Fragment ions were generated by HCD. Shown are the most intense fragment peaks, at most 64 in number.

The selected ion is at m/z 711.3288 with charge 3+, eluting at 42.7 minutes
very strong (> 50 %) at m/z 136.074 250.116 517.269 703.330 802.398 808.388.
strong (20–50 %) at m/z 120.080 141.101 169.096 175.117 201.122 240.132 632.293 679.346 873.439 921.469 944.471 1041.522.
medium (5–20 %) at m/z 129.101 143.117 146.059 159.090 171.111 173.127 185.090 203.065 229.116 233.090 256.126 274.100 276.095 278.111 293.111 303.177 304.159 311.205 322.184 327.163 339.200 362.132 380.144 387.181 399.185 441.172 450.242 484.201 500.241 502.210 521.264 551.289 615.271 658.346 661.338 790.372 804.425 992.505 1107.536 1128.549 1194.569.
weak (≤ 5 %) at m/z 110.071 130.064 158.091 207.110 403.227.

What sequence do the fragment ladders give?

The precursor, m/z 711.3288 with charge state 3+, has neutral mass 2130.965 Da.

From the C-terminus, the y series, with water plus one proton (19.018) as its origin:
y1 175.117: +156.099 = R
y2 304.159: +129.042 = E
y3 403.227: +99.068 = V
y4 517.269: +114.042 = N
y5 632.293: +115.024 = D
y6 703.330: +71.037 = A
y7 802.398: +99.068 = V
y8 873.439: +71.041 = A
y9 944.471: +71.032 = A
y10 1041.522: +97.051 = P
y11 1128.549: +87.027 = S
Step from the final y ion to the whole peptide (MH+): 1003.42 = a gap, left open

b series, read from the N-terminus, beginning at a proton (1.007):
b2 278.111: +277.104 = a gap consistent with N + Y
b3 441.172: +163.061 = Y

b 441.172 plus y 1128.549 differs from the neutral mass plus two protons by 563.26 = a gap, left open

Combined: (277.104 Da)Y(563.26 Da)SPAAVADNVER. These steps give only the mass of each gap.

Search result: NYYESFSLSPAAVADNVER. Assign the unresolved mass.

277.104 Da is NY, whose residues add up to 277.106.
563.26 Da is ESFSL, whose residues add up to 563.259.
Its calculated mass is 2130.986 Da, and the precursor gives 2130.965.

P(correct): 0.99
Identified fragments: y6 = 703.330 | y4 = 517.269 | a2 = 250.116 | immonium Y = 136.074 | y7 = 802.398 | y8 = 873.439 | y5 = 632.293 | int(SL) = 201.122 | y10 = 1041.522 | y1 = 175.117 | int(PA) = 169.096 | int(PAA) = 240.132 | y9 = 944.471 | immonium F = 120.080 | int(PA-CO) = 141.101 | b3 = 441.172 | b2 = 278.111 | y10++ = 521.264 | int(VE) = 229.116 | int(YE) = 293.111 | int(SPA) = 256.126 | y2 = 304.159 | y11 = 1128.549 | int(AV-CO) = 143.117 | int(PAAV) = 339.200 | y4-NH3 = 500.241 | int(SL-CO) = 173.127 | int(SPAA) = 327.163 | int(SP) = 185.090 | y5-NH3 = 615.271 | int(YES) = 380.144 | int(YES-H2O) = 362.132 | int(AV) = 171.111 | y1-NH3 = 158.091 | y3 = 403.227